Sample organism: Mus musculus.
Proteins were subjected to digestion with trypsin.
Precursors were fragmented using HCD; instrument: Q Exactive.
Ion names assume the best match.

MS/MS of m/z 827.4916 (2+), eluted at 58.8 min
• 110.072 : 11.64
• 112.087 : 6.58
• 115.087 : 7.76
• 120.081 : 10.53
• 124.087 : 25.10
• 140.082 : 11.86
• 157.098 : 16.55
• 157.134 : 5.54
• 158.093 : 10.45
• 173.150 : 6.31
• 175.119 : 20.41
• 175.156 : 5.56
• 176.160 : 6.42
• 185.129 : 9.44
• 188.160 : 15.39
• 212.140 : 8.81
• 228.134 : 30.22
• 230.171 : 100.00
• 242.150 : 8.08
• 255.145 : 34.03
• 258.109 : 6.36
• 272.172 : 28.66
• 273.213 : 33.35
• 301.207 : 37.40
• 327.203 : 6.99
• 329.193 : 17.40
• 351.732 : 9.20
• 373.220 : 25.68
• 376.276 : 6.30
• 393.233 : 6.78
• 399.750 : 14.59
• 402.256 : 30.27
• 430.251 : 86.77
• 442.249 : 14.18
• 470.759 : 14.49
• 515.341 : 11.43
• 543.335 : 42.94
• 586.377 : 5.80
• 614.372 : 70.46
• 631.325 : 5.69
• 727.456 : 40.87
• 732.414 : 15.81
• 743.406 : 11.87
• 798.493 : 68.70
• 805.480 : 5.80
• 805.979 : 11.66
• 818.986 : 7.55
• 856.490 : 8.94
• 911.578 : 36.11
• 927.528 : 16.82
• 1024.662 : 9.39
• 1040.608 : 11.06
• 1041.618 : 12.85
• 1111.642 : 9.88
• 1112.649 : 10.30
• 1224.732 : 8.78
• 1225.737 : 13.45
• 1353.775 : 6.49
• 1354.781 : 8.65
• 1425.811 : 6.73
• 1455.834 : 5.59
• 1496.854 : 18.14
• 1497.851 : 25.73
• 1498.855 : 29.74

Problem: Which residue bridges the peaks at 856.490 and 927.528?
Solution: Difference 71.038, in line with alanine (A) (residue mass 71.037).

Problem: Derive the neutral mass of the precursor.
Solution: 1652.969 Da, calculated as (m/z − 1.00728) × 2.

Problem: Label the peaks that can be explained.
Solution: 175.119 y1+, 272.172 y2+, 373.220 y3+, 743.406 y6+, 856.490 y7+, 927.528 y8+, 1040.608 y9+, 1111.642 y10+, 1224.732 y11+, 1353.775 y12+, 301.207 b1+, 430.251 b2+, 543.335 b3+, 614.372 b4+, 727.456 b5+, 798.493 b6+, 911.578 b7+, 1024.662 b8+, 158.093 y1-NH3+, 255.145 y2-NH3+, 273.213 a1+, 402.256 a2+, 515.341 a3+, 586.377 a4+, 818.986 p-NH3++, 157.134 internal-LA-CO, 185.129 internal-LA, 242.150 internal-LQ, 258.109 internal-QE, 112.087 immonium R-NH3, 230.171 cleaved tag, 1041.618 y9+ 13C, 1112.649 y10+ 13C, 1354.781 y12+ 13C

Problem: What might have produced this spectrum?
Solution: (+229.16)-AELALALLQETPR
Estimated probability: 0.99
Could also be: n/a

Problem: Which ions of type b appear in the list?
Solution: b1, b2, b3, b4, b5, b6, b7 and b8.

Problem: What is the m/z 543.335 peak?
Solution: That's b3+ at m/z 543.335, in other words the first 3 residues (AEL), charge 1+.

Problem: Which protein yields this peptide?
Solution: E3 ubiquitin-protein ligase RNF31 (Rnf31, Q924T7), residues 653 to 665; number of other genes with the same peptide: 1.

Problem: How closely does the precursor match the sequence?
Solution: Expected m/z 827.4905; deviation +1.4 ppm.